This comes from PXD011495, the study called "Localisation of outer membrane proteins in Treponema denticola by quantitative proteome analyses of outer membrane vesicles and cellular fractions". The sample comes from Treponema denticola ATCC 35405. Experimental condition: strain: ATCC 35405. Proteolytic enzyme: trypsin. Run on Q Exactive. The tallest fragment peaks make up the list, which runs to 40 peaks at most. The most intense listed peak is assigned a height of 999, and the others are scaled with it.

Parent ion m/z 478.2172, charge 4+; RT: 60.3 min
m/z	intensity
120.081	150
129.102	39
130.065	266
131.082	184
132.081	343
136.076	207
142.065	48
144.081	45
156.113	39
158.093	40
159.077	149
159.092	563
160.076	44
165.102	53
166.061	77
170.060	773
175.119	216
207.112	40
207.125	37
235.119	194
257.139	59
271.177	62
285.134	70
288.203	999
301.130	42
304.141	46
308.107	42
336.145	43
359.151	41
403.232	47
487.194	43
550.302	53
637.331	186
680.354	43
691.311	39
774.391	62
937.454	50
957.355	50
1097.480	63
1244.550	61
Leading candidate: WSASPHFC[+57.0215]YHSFDIR - 99%
Mods: carbamidomethylation on C8
Precursor mass error: +1.6 ppm
Matched intensity: 64%
Bonds covered: 10 of 14
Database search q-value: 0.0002
Precursor neutral mass: 1908.840 Da
Order not fixed by the main ion series: W1-P5
Peak labels: F immonium = 120.081 | int SA-CO = 131.082 | Y immonium = 136.076 | y1-NH3 = 158.093 | int SA = 159.077 | W immonium = 159.092 | y1 = 175.119 | int PH-CO = 207.125 | int PH = 235.119 | int HF-CO = 257.139 | y2-NH3 = 271.177 | int HF = 285.134 | y2 = 288.203 | int YH = 301.130 | int FC[+57.0215] = 308.107 | y3 = 403.232 | int HSFD = 487.194 | y4 = 550.302 | y5 = 637.331 | y10++ = 691.311 | y6 = 774.391 | y7 = 937.454 | y8 = 1097.480 | y9 = 1244.550